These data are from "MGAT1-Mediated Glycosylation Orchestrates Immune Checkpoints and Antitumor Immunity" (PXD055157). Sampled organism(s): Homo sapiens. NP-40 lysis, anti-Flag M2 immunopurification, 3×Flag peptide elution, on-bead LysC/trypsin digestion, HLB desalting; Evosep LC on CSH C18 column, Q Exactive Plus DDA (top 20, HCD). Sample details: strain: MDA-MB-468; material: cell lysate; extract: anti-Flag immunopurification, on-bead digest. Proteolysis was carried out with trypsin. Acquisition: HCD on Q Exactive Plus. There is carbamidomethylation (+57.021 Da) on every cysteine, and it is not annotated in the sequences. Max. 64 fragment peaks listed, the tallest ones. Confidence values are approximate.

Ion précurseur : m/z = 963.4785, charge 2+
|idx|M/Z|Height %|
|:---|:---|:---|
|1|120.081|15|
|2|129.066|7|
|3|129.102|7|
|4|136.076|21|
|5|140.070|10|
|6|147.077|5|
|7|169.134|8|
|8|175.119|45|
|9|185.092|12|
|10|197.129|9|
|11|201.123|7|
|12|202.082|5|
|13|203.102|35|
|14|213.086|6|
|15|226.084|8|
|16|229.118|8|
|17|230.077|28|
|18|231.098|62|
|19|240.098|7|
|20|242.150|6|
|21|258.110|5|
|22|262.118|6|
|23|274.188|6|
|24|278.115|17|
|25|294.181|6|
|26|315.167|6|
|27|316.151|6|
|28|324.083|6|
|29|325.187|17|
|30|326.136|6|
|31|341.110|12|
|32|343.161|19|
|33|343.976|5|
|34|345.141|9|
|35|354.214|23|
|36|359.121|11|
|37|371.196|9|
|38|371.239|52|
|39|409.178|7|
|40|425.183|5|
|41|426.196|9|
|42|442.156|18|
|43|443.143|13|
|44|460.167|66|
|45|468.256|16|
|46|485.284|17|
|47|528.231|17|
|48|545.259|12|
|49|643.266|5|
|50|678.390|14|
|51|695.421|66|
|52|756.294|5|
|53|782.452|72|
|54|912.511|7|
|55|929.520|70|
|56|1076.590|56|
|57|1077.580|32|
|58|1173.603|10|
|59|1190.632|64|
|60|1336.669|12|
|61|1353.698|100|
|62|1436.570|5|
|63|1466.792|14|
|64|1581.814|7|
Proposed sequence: TENDIYNFFSPLNPVR, near certain, 99%
Modifications: none; Elemental formula: C88H128N22O27; Monoisotopic mass: 1924.9319 Da; Share of listed intensity explained: 84%; Bond coverage: 13 of 15; Peptide ends: one end was not made by the enzyme; Order not fixed by the main ion series: T1-E2, P11-L12
Fragment ions: y1 at 175.12; y2 at 274.19; y3 at 371.24; y4 at 485.28; y6 at 695.42; y7 at 782.45; y8 at 929.52; y9 at 1076.59; y10 at 1190.63; y11 at 1353.70; y12 at 1466.79; y13 at 1581.81; b2 at 231.10; b3 at 345.14; b4 at 460.17; y3-NH3 at 354.21; y4-NH3 at 468.26; y6-NH3 at 678.39; y10-NH3 at 1173.60; y11-NH3 at 1336.67; b2-H2O at 213.09; b4-H2O at 442.16; b4-NH3 at 443.14; a2 at 203.10; PV-CO internal at 169.13; SP internal at 185.09; PV internal at 197.13; DI-CO internal at 201.12; ND-CO internal at 202.08; DI internal at 229.12; ND internal at 230.08; NF internal at 262.12; YN internal at 278.12; PLN internal at 325.19; END-H2O internal at 341.11; NDI internal at 343.16; END internal at 359.12; YNF internal at 425.18; imm(F) at 120.08; imm(Y) at 136.08